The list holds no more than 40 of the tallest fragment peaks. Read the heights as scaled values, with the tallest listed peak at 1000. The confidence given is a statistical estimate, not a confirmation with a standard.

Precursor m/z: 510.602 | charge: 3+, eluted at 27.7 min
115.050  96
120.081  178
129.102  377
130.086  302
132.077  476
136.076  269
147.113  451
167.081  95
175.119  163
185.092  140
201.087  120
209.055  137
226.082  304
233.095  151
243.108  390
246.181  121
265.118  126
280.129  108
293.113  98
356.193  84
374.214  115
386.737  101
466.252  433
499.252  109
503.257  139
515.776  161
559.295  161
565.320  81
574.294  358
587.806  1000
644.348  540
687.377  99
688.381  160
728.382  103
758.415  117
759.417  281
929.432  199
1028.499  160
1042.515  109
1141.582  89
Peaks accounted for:
147.113	y1
246.181	y2
386.737	y7++
515.776	y9++
559.295	y10++
587.806	y11++
644.348	y12++
243.108	b2
356.193	b3
129.102	y1-H2O
130.086	y1-NH3
226.082	b2-NH3
201.087	internal EA
ID: NQLGSEEVREAAVK [99%]
Modified residues: none
Calculated mass: 1528.7845 Da
Explained intensity: 47%
Backbone bonds with an ion: 7 of 13
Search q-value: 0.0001
Protein match: Xylulose kinase (xylB, Q2RGW8)
Residues: 310-323
Taxon: Moorella thermoacetica
Order not fixed by the main ion series: N1-Q2, V8-A12
Likely interfering peptide: EMALAEAQR/2 at m/z 509.75, with y1 175.119, y3 374.214, y4 503.257, y5 574.294, y6 687.377, y7 758.415

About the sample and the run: Origin (species): Moorella thermoacetica ATCC 39073. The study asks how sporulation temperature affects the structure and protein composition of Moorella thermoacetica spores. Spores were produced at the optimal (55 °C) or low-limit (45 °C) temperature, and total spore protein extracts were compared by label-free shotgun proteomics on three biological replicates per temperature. Sample details: strain: ATCC 39073; material: spores; treatment: sporulation at 55 °C; medium: meat liver agar; extract: total spore protein extract. Proteins were proteolysed with trypsin. The spectra come from Exactive Plus, and fragmentation was by HCD.